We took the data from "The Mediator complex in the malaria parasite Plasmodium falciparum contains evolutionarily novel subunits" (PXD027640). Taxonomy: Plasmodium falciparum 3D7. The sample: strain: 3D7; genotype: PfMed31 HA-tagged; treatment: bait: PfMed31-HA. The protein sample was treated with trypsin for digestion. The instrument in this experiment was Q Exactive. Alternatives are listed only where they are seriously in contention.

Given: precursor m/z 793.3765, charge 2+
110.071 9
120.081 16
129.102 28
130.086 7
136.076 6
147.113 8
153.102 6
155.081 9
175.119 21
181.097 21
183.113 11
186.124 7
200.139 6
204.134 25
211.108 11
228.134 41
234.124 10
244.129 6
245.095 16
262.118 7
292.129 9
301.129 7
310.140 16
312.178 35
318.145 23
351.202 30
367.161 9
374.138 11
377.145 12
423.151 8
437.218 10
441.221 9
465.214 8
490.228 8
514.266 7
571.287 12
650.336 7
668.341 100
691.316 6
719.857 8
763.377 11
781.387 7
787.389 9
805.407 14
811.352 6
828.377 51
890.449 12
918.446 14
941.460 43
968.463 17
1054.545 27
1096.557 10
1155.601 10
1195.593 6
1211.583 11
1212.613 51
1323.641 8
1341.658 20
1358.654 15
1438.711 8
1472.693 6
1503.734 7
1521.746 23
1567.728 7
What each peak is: 175.119 (y1 +R), 312.178 (y2 +H), 441.221 (y3 +E), 668.341 (y5 +NL), 828.377 (y6 +C[Carbamidomethyl]), 941.460 (y7 +I), 1054.545 (y8 +L), 1155.601 (y9 +T), 1212.613 (y10 +G), 1341.658 (y11 +E), 1438.711 (y12 +P), 719.857 (y12(2+)), 245.095 (b2 +M[Oxidation]P), 374.138 (b3 +E), 650.336 (y5-H2O), 811.352 (y6-NH3), 1195.593 (y10-NH3), 1323.641 (y11-H2O), 181.097 (b2-CH4SO), 310.140 (b3-CH4SO), 367.161 (b4-CH4SO), 110.071 (imm H)
Peptide candidates:
1) M[Oxidation]PEGTLIC[Carbamidomethyl]NLEHR, 99%
Modified residues: oxidation on M1 and carbamidomethylation on C8; Elemental formula: C65H108N20O22S2; Precursor mass error: -0.3 ppm; Matched intensity: 49%; Organism: Plasmodium falciparum; Neutral mass: 1584.738 Da; Stretches of unproven order: N9-L10
Apparently also in the isolation window: INFDKYHPGYFGK (2+), giving 147.113 (y1), 204.134 (y2), 228.134 (b2), 351.202 (y3), 490.228 (b4), 514.266 (y4), 571.287 (y5), 781.387 (b6), 918.446 (b7), 968.463 (y8), 1096.557 (y9), 1211.583 (y10), 1358.654 (y11), 1472.693 (y12)